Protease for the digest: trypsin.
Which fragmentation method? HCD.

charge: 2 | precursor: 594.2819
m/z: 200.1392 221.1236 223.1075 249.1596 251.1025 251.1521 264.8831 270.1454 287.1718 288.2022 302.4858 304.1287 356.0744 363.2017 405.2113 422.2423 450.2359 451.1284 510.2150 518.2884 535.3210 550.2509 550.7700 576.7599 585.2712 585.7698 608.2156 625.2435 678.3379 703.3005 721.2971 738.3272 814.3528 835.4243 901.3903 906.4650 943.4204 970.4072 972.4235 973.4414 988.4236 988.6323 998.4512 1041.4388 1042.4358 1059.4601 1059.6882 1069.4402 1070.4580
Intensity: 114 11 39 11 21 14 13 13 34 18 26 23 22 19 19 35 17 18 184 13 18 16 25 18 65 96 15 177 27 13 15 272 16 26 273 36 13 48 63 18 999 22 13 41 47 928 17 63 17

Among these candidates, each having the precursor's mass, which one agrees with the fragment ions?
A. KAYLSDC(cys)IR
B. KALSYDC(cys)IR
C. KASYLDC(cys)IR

C, sequence KASYLDC(cys)IR.

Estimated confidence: 90%
Peak identities: b2 200.1392 | int SY-28 223.1075 | int SY 251.1025 | b3-17 270.1454 | b3 287.1718 | y2 288.2022 | a4 422.2423 | b4 450.2359 | int LDC(cys) 451.1284 | y3 510.2150 | precursor-18^2 585.2712 | precursor-17^2 585.7698 | y4-17 608.2156 | y4 625.2435 | y5-17 721.2971 | y5 738.3272 | y6 901.3903 | y7-18 970.4072 | y7 988.4236 | y8-17 1042.4358 | y8 1059.4601